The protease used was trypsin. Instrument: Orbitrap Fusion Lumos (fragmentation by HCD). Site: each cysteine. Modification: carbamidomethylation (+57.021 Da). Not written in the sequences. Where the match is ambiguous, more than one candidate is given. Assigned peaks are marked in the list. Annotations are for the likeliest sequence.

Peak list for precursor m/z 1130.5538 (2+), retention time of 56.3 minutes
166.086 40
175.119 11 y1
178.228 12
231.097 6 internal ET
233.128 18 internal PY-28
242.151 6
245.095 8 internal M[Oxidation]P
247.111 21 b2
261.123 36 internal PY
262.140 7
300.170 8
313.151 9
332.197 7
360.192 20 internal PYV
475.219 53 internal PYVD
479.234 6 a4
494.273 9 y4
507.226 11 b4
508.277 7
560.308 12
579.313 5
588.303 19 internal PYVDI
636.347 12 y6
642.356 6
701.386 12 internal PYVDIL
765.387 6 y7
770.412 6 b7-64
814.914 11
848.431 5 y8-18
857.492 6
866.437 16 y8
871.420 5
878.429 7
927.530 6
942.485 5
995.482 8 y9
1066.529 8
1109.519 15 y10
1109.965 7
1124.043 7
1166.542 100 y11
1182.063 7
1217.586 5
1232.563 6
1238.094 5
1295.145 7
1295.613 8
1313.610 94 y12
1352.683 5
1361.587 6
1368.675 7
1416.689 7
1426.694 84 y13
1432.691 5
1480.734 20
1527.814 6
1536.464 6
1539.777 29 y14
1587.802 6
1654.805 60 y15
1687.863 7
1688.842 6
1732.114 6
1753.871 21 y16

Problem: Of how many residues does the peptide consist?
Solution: Length: 20 residues.

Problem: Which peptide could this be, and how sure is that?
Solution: VM[Oxidation]PYVDILFGNETEAATFAR
P(correct): 99%